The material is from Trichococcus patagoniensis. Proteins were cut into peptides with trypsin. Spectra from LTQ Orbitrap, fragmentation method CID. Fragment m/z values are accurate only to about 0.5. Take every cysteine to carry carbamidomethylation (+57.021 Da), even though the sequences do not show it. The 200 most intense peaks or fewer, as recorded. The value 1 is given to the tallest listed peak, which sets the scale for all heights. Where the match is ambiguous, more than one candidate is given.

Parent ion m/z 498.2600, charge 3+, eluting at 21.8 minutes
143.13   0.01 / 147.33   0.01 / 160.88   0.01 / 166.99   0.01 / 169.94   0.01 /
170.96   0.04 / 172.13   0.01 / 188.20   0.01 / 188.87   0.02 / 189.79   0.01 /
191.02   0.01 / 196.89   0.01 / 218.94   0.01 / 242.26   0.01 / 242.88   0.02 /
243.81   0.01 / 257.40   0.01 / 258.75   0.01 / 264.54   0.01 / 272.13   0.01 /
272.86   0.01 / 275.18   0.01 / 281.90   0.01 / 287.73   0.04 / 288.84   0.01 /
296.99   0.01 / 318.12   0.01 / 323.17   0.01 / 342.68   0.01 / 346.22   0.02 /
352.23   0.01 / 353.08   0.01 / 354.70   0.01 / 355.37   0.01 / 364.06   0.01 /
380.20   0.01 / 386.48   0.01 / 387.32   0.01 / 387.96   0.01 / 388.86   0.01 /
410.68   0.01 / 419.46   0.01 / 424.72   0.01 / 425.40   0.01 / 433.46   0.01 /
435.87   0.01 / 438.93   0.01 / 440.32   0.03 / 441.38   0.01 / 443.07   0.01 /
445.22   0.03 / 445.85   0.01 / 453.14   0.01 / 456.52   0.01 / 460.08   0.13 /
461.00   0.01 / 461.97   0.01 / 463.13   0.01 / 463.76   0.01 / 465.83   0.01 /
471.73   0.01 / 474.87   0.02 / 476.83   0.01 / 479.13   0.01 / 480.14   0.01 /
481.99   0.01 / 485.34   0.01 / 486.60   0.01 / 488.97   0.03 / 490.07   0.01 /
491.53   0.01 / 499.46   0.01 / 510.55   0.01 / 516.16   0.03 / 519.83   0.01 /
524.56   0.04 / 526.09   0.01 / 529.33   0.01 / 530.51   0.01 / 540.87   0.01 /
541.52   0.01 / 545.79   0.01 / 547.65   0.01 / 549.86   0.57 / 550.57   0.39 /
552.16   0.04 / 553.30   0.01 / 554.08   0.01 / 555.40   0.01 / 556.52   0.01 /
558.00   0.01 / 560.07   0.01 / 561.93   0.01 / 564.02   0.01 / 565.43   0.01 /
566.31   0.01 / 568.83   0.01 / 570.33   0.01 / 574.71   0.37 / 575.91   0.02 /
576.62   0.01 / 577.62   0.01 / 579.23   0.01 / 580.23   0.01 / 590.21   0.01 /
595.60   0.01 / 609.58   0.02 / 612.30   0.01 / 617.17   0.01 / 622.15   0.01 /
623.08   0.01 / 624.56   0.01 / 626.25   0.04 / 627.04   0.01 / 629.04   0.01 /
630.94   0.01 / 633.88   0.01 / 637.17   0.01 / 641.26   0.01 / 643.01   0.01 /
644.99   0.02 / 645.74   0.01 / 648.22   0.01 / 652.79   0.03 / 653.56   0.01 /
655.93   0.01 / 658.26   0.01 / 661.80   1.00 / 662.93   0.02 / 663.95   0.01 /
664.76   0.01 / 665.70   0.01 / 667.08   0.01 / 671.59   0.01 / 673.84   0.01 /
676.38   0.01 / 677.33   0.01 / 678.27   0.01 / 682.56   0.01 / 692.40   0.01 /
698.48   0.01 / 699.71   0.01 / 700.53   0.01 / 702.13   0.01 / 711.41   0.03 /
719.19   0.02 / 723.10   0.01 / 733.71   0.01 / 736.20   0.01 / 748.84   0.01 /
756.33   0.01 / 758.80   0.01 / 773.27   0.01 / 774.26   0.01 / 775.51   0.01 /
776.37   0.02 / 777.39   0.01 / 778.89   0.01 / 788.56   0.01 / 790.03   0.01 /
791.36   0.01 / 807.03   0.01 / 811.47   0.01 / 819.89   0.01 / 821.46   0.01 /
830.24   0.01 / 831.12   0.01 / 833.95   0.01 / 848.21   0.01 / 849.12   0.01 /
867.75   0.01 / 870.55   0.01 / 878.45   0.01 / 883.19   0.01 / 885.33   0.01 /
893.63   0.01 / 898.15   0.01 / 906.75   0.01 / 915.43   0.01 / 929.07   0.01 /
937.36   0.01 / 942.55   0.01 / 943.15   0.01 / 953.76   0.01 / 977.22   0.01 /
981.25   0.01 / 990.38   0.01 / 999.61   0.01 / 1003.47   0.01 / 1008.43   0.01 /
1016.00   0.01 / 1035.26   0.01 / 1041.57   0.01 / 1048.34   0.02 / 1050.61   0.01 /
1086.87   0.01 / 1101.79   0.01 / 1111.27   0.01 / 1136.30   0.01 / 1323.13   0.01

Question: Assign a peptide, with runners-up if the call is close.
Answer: AVADKAYEEAVAAGK
Confidence: confident, 99%

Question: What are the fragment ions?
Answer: 346.22 [y4]; 445.22 [y5]; 516.16 [y6]; 626.25 [y12^2]; 661.80 [y13^2]; 711.41 [y14^2]; 170.96 [b2]; 488.97 [b9^2]; 524.56 [b10^2]; 574.71 [b11^2]; 609.58 [b12^2]; 460.08 [y9-H2O^2]; 652.79 [y13-H2O^2]